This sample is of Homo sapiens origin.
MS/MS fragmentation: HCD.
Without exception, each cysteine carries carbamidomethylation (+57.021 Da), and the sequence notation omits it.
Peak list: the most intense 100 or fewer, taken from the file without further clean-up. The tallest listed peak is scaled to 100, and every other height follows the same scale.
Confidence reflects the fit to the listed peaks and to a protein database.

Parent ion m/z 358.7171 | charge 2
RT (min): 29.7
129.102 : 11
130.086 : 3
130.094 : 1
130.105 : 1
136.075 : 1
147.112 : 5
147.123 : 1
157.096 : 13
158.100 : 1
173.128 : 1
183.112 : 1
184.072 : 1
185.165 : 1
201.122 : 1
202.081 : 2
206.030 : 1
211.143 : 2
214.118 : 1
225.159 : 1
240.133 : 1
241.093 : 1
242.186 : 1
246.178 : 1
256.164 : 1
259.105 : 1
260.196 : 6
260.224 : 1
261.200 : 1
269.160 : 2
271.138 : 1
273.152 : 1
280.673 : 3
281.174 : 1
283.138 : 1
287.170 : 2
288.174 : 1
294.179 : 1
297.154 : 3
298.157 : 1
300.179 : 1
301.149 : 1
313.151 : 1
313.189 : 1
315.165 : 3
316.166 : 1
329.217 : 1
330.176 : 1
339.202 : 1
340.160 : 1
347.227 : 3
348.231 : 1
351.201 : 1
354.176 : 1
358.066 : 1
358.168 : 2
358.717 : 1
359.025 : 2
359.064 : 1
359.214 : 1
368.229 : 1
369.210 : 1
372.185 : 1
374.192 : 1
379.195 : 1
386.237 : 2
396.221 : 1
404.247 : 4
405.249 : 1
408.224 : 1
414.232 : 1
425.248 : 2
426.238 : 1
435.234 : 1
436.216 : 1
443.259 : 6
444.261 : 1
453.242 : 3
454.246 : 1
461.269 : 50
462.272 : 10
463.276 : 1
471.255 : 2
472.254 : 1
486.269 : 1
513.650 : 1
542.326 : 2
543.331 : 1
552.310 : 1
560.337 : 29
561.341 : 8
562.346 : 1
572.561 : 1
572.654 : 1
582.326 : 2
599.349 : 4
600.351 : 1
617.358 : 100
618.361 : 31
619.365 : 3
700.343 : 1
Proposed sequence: VGVGGSLK
Match probability: 99%
Matched intensity: 87%
Organism: Homo sapiens
Order not shown by the fragments: none
Explained peaks:
147.11,y1
260.20,y2
347.23,y3
404.25,y4
461.27,y5
560.34,y6
280.67,y6^2
617.36,y7
157.10,b2
256.16,b3
313.19,b4
130.09,y1-NH3
242.19,y2-H2O
329.22,y3-H2O
386.24,y4-H2O
443.26,y5-H2O
542.33,y6-H2O
599.35,y7-H2O
300.18,y7-H2O^2
552.31,b7-H2O
129.10,a2
358.72,precursor^2
173.13,internal SL-CO
183.11,internal SL-H2O
184.07,internal GGS-H2O
201.12,internal SL
202.08,internal GGS
214.12,internal GVG
271.14,internal GVGG
301.15,internal VGGS
315.17,internal GGSL
130.11,a2 M+1
158.10,b2 M+1
261.20,y2 M+1
281.17,y6^2 M+1
316.17,internal GGSL M+1
348.23,y3 M+1
405.25,y4 M+1
444.26,y5-H2O M+1
462.27,y5 M+1
463.28,y5 M+2
543.33,y6-H2O M+1
561.34,y6 M+1
562.35,y6 M+2
600.35,y7-H2O M+1
618.36,y7 M+1
619.37,y7 M+2